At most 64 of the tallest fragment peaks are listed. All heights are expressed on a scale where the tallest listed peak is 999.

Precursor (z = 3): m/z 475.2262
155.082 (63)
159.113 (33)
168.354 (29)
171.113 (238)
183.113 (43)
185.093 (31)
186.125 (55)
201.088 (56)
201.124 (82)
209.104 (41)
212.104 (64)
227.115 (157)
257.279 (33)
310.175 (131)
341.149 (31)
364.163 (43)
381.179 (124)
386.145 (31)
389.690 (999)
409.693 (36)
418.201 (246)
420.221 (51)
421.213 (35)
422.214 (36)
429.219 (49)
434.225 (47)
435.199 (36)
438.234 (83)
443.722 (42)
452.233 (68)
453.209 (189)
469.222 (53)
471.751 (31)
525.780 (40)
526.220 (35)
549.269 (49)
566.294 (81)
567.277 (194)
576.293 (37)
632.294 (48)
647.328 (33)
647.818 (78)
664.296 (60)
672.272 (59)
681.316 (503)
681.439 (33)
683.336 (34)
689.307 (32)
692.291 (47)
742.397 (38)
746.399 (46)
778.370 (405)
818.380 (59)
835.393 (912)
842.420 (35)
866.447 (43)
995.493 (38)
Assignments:
469.222,precursor-H2O+++
549.269,y11++
681.316,b8
778.370,b9
835.393,b10
Ranked matches:
  GDPGTVGPPGPMGER 0.65

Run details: Source species: Mus musculus. Proteins were cut into peptides with trypsin. The spectra come from Orbitrap Exploris 480, and fragmentation was by HCD.